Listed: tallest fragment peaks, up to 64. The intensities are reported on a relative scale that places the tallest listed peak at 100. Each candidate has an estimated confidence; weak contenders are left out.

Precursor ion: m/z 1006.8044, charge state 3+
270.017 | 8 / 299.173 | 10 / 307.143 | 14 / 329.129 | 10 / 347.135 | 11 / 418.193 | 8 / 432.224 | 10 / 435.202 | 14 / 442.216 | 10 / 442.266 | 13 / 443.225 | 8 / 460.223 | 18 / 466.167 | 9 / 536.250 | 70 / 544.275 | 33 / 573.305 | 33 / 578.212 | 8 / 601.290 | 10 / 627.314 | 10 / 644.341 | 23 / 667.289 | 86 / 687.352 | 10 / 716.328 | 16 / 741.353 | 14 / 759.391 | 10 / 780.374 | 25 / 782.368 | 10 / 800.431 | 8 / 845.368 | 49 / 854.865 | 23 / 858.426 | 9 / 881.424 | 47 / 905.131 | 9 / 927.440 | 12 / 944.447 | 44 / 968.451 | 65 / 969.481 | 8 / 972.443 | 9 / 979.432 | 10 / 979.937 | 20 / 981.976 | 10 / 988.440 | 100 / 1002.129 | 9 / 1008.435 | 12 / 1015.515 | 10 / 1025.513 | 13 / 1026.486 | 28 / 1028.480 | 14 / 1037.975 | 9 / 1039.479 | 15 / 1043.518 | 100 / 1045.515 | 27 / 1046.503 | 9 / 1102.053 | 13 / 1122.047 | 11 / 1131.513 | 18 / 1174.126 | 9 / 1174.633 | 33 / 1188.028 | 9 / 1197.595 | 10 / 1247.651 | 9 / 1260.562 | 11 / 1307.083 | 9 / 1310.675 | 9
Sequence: MNTLLANGEVPGLFEGDEYSTLMTQC[Carbamidomethyl]K (0.99)
Elemental formula: C129H204N32O45S3 | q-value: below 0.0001 | Neutral mass: 3017.391 Da
Peak annotations: 299.173 is int. LAN | 307.143 is y2 | 329.129 is b3-H2O | 347.135 is b3 | 432.224 is a4 | 435.202 is y3 | 442.266 is int. NTLL | 460.223 is b4 | 536.250 is y4 | 544.275 is int. PGLFE | 573.305 is b5 | 627.314 is b6-NH3 | 644.341 is b6 | 667.289 is y5 | 741.353 is b7-NH3 | 780.374 is y6 | 854.865 is y14²⁺ | 881.424 is y7 | 944.447 is b9 | 968.451 is y8 | 979.432 is y17-H2O²⁺ | 979.937 is y17-NH3²⁺ | 988.440 is y17²⁺ | 1025.513 is b10-H2O | 1026.486 is b10-NH3 | 1037.975 is y18²⁺ | 1043.518 is b10 | 1131.513 is y9 | 1188.028 is y21²⁺ | 1197.595 is b12 | 1260.562 is y10 | 1310.675 is b13

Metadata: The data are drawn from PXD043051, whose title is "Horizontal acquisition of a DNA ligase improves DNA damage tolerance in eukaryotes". Origin (species): Adineta vaga. Conditions of this sample: material: whole animal soluble protein extract. Enzyme used for proteolysis: trypsin. Mass spectrometer: timsTOF Pro.